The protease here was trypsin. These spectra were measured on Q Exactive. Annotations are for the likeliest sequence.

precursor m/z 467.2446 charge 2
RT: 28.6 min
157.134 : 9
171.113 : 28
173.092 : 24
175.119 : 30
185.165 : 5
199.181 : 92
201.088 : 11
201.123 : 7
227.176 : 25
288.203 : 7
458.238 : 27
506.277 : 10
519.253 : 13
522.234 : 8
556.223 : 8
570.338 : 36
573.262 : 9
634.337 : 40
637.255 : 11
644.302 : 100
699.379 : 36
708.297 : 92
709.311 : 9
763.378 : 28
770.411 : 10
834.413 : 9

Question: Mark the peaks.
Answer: 171.113 (b2), 175.119 (y1), 288.203 (y2), 458.238 (precursor-H2O 2+), 506.277 (y4), 570.338 (y6-CH4SO), 634.337 (y6), 699.379 (y7-CH4SO), 763.378 (y7), 834.413 (y8)

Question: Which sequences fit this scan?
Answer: VAEGAAM(ox)LR
Assignment confidence: 99%

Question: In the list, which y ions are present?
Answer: y1, y2, y4, y6, y7 and y8.

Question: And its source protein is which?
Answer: pyridoxal 5'-phosphate synthase (glutamine hydrolyzing) (THAPSDRAFT_42612, B8LCW9, Thalassiosira pseudonana), residues 151 to 159.